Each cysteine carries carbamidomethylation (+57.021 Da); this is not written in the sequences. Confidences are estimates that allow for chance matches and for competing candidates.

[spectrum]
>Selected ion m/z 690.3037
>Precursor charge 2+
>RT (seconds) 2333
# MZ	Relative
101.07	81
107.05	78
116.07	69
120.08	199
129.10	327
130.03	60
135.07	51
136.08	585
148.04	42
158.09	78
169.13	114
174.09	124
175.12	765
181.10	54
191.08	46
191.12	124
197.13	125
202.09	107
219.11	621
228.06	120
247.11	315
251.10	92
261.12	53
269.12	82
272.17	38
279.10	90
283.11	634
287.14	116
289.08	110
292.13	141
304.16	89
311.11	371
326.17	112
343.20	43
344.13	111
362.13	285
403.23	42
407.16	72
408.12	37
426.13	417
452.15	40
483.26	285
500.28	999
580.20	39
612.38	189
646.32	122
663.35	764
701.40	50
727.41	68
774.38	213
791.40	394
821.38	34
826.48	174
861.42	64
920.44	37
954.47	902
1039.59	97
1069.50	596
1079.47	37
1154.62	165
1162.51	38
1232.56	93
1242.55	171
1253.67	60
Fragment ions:
y_4: 500.28
y_7: 954.47
y_1: 175.12
y_5: 663.35
a_2: 283.11
y_8: 1069.50
immonium Y: 136.08
b_3: 426.13
y_6: 791.40
b_2: 311.11
b_2-CH4SO: 247.11
y_4-NH3: 483.26
b_3-CH4SO: 362.13
y_6-NH3: 774.38
int. YQ: 292.13
int. PV: 197.13
y_5-NH3: 646.32
y_2-NH3: 287.14
int. PV-CO: 169.13
int. PVE: 326.17
y_9: 1232.56
int. YD-CO: 251.10
int. YD: 279.10
y_2: 304.16
immonium Q: 101.07
y_1-NH3: 158.09
int. DYQ: 407.16
int. YP: 261.12
y_3: 403.23
b_3-H2O: 408.12
First choice: M(ox)YDYQYPVER
Confidence: 0.99
Modifications: oxidation on M1
Formula: C62H86N14O20S
Theoretical neutral mass: 1378.5864 Da
Error: +4.7 ppm
Matched intensity: 71%
Backbone bonds with an ion: 9 of 9
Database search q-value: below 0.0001

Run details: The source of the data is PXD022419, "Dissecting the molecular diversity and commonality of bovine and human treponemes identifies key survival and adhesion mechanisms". Sample details: material: cell pellet. Digestion of the proteins employed trypsin. Run on Q Exactive.